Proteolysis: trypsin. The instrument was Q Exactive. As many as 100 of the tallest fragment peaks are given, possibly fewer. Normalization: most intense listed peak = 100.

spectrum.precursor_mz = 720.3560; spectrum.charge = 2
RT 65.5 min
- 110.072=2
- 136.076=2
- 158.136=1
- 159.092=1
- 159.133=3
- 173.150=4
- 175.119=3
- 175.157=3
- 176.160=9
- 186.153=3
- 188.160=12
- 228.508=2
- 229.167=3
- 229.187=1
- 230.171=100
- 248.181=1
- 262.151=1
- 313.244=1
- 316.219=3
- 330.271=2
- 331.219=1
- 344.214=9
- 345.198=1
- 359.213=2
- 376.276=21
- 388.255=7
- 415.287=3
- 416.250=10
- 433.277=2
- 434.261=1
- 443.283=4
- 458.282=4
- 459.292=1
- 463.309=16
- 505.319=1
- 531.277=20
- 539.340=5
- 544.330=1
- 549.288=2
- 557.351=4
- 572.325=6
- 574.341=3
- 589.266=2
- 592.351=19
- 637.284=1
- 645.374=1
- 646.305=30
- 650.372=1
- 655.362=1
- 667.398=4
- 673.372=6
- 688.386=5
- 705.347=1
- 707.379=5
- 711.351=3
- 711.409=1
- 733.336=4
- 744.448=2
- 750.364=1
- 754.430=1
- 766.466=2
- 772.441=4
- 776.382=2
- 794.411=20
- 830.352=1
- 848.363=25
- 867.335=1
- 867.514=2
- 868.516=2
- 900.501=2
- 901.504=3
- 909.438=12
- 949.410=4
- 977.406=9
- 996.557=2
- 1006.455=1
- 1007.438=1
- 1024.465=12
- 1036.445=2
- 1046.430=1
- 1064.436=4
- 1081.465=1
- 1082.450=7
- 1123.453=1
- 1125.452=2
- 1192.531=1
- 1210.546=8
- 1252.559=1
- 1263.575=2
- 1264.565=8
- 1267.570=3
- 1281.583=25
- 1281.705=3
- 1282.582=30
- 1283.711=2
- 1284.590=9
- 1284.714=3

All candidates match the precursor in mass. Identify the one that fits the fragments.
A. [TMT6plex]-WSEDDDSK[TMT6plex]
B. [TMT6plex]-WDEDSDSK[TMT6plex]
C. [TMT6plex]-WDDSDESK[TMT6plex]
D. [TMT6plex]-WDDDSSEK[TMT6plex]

Answer C: [TMT6plex]-WDDSDESK[TMT6plex].

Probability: 99%
Fragment matches:
- y1, 376.276
- y2, 463.309
- y3, 592.351
- y4, 707.379
- y5, 794.411
- y6, 909.438
- y7, 1024.465
- b1, 416.250
- b2, 531.277
- b3, 646.305
- b4, 733.336
- b5, 848.363
- b6, 977.406
- b7, 1064.436
- y3-H2O, 574.341
- y7-H2O, 1006.455
- y7-NH3, 1007.438
- b5-H2O, 830.352
- b7-H2O, 1046.430
- a1, 388.255
- a4, 705.347
- a6, 949.410
- a7, 1036.445
- p-H2O^2, 711.351
- immonium W, 159.092
- tag ion, 230.171